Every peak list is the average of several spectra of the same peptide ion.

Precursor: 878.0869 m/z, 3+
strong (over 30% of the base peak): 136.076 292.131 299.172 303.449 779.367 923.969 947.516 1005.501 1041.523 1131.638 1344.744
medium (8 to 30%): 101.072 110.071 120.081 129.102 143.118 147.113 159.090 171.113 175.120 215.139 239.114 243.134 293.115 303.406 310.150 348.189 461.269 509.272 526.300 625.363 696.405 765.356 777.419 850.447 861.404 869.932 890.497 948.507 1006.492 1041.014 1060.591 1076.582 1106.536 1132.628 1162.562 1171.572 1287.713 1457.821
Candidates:
* GAYEMAYSQQENALWLATSQSRK [0.90]
Modifications: none
Molecular formula: C114H174N32O38S
Calculated mass: 2631.2388 Da
Bond coverage: 9 of 22
Species: Escherichia coli
Fragment ions: 147.11 = y(1), 777.42 = y(7), 890.50 = y(8), 1076.58 = y(9), 923.97 = y(16)^2, 1005.50 = y(17)^2, 1041.01 = y(18)^2, 1106.54 = y(19)^2, 292.13 = b(3), 129.10 = y(1)-18, 1162.56 = y(20)-17^2, 101.07 = a(2), 299.17 = int(NAL), 136.08 = Imm-Y, 159.09 = Imm-W, 1041.52 = y(18)^2 M+1

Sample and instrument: This one is from Escherichia coli. Spectra were acquired by HCD fragmentation.